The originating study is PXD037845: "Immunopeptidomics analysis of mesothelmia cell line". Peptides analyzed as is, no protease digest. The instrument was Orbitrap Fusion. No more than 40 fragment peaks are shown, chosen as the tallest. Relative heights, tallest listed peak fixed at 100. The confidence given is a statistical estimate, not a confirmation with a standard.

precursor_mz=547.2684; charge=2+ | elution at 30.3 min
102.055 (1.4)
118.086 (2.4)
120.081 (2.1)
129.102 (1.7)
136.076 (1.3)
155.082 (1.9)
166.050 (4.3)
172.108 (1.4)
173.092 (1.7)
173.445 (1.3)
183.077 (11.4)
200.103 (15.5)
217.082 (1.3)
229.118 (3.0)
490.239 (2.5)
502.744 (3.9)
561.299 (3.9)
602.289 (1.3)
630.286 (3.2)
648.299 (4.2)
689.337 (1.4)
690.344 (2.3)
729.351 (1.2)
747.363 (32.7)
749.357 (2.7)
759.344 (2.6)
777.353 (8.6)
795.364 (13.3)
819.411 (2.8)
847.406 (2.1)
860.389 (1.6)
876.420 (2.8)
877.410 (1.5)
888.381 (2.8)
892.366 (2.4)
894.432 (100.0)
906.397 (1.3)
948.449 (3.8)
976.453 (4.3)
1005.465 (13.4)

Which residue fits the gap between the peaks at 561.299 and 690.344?
Delta = 129.045; match: glutamate (E) (residue mass 129.043).

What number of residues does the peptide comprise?
Length: 10 residues.

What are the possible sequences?
AQFGERASEV (confidence 0.99)

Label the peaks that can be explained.
102.055 → immonium E
118.086 → y1
120.081 → immonium F
172.108 → a2
183.077 → b2-NH3
200.103 → b2
217.082 → internal-SE
229.118 → y2-H2O
490.239 → internal-FGER
502.744 → y9-H2O^2
561.299 → y5
689.337 → b6
690.344 → y6
729.351 → y7-H2O
747.363 → y7
819.411 → a8
847.406 → b8
876.420 → y8-H2O
877.410 → y8-NH3
894.432 → y8
948.449 → a9
976.453 → b9
1005.465 → y9-NH3